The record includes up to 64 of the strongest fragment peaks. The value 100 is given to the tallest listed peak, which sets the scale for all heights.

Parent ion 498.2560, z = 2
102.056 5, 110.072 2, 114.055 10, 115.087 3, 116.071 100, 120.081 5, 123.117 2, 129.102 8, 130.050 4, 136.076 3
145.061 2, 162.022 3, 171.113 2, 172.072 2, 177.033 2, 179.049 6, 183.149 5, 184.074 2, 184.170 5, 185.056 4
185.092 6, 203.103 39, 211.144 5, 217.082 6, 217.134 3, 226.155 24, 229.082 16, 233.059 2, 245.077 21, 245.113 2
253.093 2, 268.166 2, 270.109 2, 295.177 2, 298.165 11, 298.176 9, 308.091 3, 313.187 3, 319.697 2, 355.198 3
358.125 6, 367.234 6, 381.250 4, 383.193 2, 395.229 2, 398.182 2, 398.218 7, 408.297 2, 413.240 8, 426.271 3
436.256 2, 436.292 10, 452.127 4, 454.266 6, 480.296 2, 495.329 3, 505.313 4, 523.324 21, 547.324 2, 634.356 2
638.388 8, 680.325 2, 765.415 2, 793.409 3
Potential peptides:
* (+42.01)-ADEPKPISP (99%)
Modified residues: acetylation on the N-terminus; Elemental formula: C44H70N10O16; Monoisotopic mass: 994.4971 Da; Share of listed intensity explained: 71%; Bond coverage: 7 of 8; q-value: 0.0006; From protein: Mitochondrial carnitine/acylcarnitine carrier protein (Slc25a20, Q9Z2Z6); Species: Mus musculus
Fragment annotation:
m/z 116.071: y1
m/z 203.103: y2
m/z 226.155: internal-PK
m/z 245.077: internal-DE
m/z 523.324: y5-H2O
m/z 229.082: b2
m/z 436.292: internal-PKPI
m/z 114.055: b1
m/z 298.176: y3-H2O
m/z 638.388: y6
m/z 413.240: y4
m/z 217.082: internal-DE-CO
m/z 185.092: y2-H2O
m/z 358.125: b3
m/z 183.149: internal-PI-CO
m/z 211.144: internal-PI
m/z 102.056: Imm-E
m/z 355.198: internal-EPK
m/z 426.271: internal-KPIS
m/z 793.409: b7
m/z 319.697: y6²⁺
m/z 680.325: b6
m/z 765.415: a7
m/z 395.229: y4-H2O

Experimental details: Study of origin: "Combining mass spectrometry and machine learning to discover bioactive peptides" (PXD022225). The sample material stems from Mus musculus. No protease digestion was performed before the peptides were measured. Fragmented using HCD.